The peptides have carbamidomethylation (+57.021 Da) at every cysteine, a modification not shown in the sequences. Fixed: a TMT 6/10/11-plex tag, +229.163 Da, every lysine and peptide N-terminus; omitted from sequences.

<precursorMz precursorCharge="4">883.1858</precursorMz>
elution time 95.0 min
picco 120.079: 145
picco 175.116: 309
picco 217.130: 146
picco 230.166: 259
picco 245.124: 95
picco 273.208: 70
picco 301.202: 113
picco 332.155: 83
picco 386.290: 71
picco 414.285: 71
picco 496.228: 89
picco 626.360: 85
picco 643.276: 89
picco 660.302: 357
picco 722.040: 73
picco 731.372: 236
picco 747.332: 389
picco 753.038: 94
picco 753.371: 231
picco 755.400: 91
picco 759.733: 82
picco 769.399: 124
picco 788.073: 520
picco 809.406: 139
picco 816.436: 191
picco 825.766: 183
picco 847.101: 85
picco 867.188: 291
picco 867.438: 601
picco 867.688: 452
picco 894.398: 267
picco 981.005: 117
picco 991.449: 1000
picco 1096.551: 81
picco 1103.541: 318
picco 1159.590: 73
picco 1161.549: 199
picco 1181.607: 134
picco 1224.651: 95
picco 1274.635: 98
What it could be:
1. ALM[Oxidation]EEFFRQGDKEAELGLPFSPLCDR (confidence 90%)
Mods: oxidation on M3; Elemental formula: C151[13C]8H247N37[15N]2O47S2; Matched intensity: 70%; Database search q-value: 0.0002; From protein: Dual specificity calcium/calmodulin-dependent 3',5'-cyclic nucleotide phosphodiesterase 1B (Pde1b, Q01065); Position in protein: 386-411; Species: Mus musculus; Stretches of unproven order: M3-D11, K12-E15, P22-D25
What each peak is: 120.079 immonium F; 175.116 y1; 217.130 int(PF-28); 230.166 cleaved tag; 245.124 int(PF); 273.208 a1; 301.202 b1; 332.155 int(PFS); 386.290 a2; 414.285 b2; 496.228 y8(2+); 626.360 b4-64; 643.276 y5-17; 660.302 y5; 747.332 y6; 755.400 b5-64; 809.406 b17(3+); 847.101 b18(3+); 867.188 parent-64(4+); 867.438 parent-64(4+) M+1; 867.688 parent-64(4+) M+2; 894.398 y7; 981.005 y15(2+); 991.449 y8; 1161.549 y10; 1274.635 y11

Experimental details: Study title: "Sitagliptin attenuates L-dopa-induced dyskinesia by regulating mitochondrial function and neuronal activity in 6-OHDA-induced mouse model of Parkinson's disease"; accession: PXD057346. Sample: Mus musculus. Sample conditions: run type: fraction series; material: striatum; mixed conditions: vehicle + L-dopa and sitagliptin + L-dopa; fraction: fraction 05. Enzyme: trypsin. MS instrument: Orbitrap Exploris 240 | fragmentation: HCD.